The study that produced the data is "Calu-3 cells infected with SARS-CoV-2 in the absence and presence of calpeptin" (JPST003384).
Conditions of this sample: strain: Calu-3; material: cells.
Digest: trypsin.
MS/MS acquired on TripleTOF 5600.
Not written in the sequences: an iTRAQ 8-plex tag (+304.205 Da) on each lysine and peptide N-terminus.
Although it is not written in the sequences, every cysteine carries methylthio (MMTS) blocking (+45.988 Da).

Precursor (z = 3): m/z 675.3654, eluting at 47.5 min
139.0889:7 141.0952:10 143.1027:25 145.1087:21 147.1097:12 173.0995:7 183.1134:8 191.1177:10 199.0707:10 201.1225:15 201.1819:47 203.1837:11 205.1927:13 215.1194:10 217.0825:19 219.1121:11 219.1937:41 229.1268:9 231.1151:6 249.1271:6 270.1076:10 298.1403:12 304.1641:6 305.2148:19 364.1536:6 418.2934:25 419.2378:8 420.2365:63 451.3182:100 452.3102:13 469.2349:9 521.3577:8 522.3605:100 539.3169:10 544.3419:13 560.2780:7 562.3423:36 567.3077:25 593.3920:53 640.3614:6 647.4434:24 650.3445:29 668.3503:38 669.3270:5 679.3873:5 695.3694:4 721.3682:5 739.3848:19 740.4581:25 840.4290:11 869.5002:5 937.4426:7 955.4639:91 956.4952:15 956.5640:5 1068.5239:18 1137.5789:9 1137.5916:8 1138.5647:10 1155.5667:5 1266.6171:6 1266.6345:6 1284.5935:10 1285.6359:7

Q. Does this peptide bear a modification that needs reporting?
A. No.

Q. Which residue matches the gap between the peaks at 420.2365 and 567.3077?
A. gap=147.0712; residue=phenylalanine (F); residue mass=147.0684

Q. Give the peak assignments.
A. internal-LS-H2O at 183.1134, internal-FA-CO at 191.1177, internal-TD-H2O at 199.0707, internal-LS at 201.1225, internal-TD at 217.0825, internal-FA at 219.1121, b1 at 420.2365, y1 at 451.3182, y2 at 522.3605, a2 at 539.3169, b2 at 567.3077, y3 at 593.3920, a3 at 640.3614, b3-H2O at 650.3445, b3 at 668.3503, b4-H2O at 721.3682, b4 at 739.3848, y4 at 740.4581, b5 at 840.4290, y5 at 869.5002, b6-H2O at 937.4426, b6 at 955.4639, b8-H2O at 1137.5789, b8 at 1155.5667, b9-H2O at 1266.6171

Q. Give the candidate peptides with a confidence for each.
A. DFTATDLSEFAAK [99%]

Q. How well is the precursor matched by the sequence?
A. We calculate m/z 675.3647, so the error is +1.0 ppm.